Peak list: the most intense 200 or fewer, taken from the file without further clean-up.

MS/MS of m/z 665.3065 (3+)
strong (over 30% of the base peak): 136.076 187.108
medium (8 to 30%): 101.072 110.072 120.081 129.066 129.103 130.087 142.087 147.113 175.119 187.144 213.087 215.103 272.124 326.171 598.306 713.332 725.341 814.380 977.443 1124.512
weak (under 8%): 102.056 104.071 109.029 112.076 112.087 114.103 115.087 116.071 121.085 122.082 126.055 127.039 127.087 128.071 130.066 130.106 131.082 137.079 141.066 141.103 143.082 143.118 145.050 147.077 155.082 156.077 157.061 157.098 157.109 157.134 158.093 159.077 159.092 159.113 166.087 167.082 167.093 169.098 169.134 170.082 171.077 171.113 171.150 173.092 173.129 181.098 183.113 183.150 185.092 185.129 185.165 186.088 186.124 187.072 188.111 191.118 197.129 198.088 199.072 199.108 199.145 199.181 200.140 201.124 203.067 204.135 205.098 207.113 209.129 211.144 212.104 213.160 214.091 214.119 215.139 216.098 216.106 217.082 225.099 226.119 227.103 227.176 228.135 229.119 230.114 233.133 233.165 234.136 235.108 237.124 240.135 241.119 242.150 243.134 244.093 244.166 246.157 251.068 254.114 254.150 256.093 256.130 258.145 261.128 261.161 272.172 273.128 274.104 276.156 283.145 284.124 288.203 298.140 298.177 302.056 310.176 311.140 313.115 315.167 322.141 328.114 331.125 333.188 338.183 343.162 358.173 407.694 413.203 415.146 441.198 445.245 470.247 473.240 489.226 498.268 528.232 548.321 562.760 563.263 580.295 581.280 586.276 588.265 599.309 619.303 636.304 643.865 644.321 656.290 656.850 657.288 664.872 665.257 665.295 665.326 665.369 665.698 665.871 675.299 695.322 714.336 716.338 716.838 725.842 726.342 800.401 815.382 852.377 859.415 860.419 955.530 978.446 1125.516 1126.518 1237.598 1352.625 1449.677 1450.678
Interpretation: DVGASDPDIFYTDQHGTR, 0.99
Mods: none
Formula: C85H124N24O32
Monoisotopic mass: 1992.8813 Da
Observed mass: 1992.898 Da
Order not fixed by the main ion series: D1-V2, S5-D6, G16-T17
Annotation: 175.119 [y1]; 333.188 [y3]; 470.247 [y4]; 598.306 [y5]; 713.332 [y6]; 814.380 [y7]; 407.694 [y7^2]; 977.443 [y8]; 489.226 [y8^2]; 1124.512 [y9]; 562.760 [y9^2]; 1237.598 [y10]; 619.303 [y10^2]; 1352.625 [y11]; 1449.677 [y12]; 725.341 [y12^2]; 215.103 [b2]; 272.124 [b3]; 343.162 [b4]; 157.109 [y1-18]; 158.093 [y1-17]; 580.295 [y5-18]; 581.280 [y5-17]; 695.322 [y6-18]; 716.338 [y12-18^2]; 254.114 [b3-18]; 852.377 [b9-18]; 187.108 [a2]; 315.167 [a4]; 129.066 [int. GA]; 129.103 [int. VG-28]; 131.082 [int. AS-28]; 141.066 [int. AS-18]; 157.098 [int. VG]; 159.077 [int. AS]; 185.092 [int. DP-28]; 198.088 [int. GAS-18]; 199.072 [int. TD-18]; 201.124 [int. DI-28]; 203.067 [int. SD]; 213.087 [int. DP]; 216.098 [int. GAS]; 217.082 [int. TD]; 228.135 [int. VGA]; 229.119 [int. DI]; 233.165 [int. IF-28]; 244.093 [int. DQ]; 256.093 [int. ASD-18]; 261.161 [int. IF]; 274.104 [int. ASD]; 283.145 [int. FY-28]; 311.140 [int. FY]; 326.171 [int. PDI]; 328.114 [int. DPD]; 331.125 [int. GASD]; 415.146 [int. SDPD]; 441.198 [int. DPDI]; 473.240 [int. PDIF]; 636.304 [int. PDIFY]; 101.072 [imm(Q)]; 110.072 [imm(H)]; 112.087 [imm(R-17)]; 120.081 [imm(F)]; 136.076 [imm(Y)]; 121.085 [imm(F)+i]; 130.106 [int. VG-28+i]; 137.079 [imm(Y)+i]; 188.111 [a2+i]; 214.091 [int. DP+i]; 216.106 [b2+i]; 273.128 [b3+i]; 563.263 [y9^2+i]; 599.309 [y5+i]; 714.336 [y6+i]; 716.838 [y12-18^2+i]; 725.842 [y12^2+i]; 726.342 [y12^2+2i]; 815.382 [y7+i]; 978.446 [y8+i]; 1125.516 [y9+i]; 1126.518 [y9+2i]; 1450.678 [y12+i]

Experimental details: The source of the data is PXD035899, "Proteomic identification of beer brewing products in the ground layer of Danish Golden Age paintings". Sample conditions: material: painting ground layer (canvas). Proteins were digested with trypsin. Spectra from Q Exactive HF, fragmentation method HCD.